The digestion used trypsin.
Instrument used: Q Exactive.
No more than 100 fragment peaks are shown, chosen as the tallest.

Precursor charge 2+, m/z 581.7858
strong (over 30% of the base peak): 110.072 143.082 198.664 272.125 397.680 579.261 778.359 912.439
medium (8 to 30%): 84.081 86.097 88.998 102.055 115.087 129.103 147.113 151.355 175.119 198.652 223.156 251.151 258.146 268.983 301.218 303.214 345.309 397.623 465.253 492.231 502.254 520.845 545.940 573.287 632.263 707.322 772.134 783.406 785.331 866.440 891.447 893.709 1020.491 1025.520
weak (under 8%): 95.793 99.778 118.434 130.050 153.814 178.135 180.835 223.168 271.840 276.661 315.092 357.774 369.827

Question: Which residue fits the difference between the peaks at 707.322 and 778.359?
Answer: The separation is 71.037, consistent with alanine (A) at residue mass 71.037.

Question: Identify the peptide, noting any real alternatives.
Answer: AAEIAQSSEEK (confidence 99%)

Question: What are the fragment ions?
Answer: 147.113 = y1; 492.231 = y4; 579.261 = y5; 707.322 = y6; 778.359 = y7; 891.447 = y8; 1020.491 = y9; 143.082 = b2; 272.125 = b3; 129.103 = y1-H2O; 258.146 = y2-H2O; 115.087 = a2; 84.081 = imm K-NH3; 86.097 = imm L/I; 102.055 = imm E

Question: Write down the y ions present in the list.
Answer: y1, y4, y5, y6, y7, y8 and y9.